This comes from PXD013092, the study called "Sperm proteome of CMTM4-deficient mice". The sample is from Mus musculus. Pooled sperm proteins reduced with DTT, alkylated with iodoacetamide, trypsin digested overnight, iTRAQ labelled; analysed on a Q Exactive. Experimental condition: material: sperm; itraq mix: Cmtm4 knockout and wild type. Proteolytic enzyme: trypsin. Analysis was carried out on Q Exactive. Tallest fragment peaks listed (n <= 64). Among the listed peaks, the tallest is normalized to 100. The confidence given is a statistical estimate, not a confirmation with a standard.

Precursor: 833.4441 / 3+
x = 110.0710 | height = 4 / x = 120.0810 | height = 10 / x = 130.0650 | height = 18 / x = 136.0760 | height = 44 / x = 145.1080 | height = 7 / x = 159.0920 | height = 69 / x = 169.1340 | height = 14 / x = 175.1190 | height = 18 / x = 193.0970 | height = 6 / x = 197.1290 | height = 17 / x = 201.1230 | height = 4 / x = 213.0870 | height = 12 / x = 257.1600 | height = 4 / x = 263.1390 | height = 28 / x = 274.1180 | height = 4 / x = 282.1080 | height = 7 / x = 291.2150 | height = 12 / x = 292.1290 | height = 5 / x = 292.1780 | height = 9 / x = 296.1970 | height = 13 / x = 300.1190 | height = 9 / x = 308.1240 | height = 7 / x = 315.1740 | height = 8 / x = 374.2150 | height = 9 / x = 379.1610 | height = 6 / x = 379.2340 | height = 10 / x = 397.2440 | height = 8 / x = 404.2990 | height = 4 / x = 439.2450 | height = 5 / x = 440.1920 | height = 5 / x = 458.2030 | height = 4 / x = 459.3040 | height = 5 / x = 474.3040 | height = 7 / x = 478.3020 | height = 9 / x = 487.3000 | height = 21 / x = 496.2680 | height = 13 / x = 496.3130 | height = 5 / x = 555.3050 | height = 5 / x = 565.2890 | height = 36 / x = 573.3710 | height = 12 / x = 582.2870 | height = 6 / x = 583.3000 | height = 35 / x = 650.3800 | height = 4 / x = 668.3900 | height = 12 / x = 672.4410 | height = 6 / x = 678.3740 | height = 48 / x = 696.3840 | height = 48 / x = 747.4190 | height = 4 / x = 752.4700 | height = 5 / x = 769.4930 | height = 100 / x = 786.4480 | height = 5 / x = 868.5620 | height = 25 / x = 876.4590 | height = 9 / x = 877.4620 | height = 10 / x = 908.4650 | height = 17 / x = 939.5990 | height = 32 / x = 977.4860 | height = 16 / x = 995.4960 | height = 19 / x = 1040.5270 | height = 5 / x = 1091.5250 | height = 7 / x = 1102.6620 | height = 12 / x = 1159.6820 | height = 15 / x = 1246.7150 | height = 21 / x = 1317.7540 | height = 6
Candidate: (itraq4)-FFGSLPDSWASGYAVPVVTVVR 99%
Error: -0.9 ppm
Explained intensity: 80%
Cleavages seen: 18 of 21
Organism: Mus musculus
Observed mass: 2497.310 Da
Residues whose order the peaks leave open: P6-D7, T19-V21
Ions assigned: 175.1190 y1, 474.3040 y4, 573.3710 y5, 672.4410 y6, 769.4930 y7, 868.5620 y8, 939.5990 y9, 1102.6620 y10, 1159.6820 y11, 1246.7150 y12, 1317.7540 y13, 292.1780 b1, 439.2450 b2, 496.2680 b3, 583.3000 b4, 696.3840 b5, 908.4650 b7, 995.4960 b8, 257.1600 y2-NH3, 752.4700 y7-NH3, 650.3800 y13-H2O 2+, 565.2890 b4-H2O, 678.3740 b5-H2O, 977.4860 b8-H2O, 555.3050 a4, 668.3900 a5, 169.1340 int(VP-CO), 197.1290 int(VP), 201.1230 int(SL), 213.0870 int(PD), 274.1180 int(SW), 282.1080 int(PDS-H2O), 292.1290 int(FGS), 296.1970 int(VPV), 300.1190 int(PDS), 308.1240 int(SGY), 379.1610 int(ASGY), 397.2440 int(PVVT), 496.3130 int(PVVTV), 120.0810 imm(F), 136.0760 imm(Y), 159.0920 imm(W), 145.1080 whole tag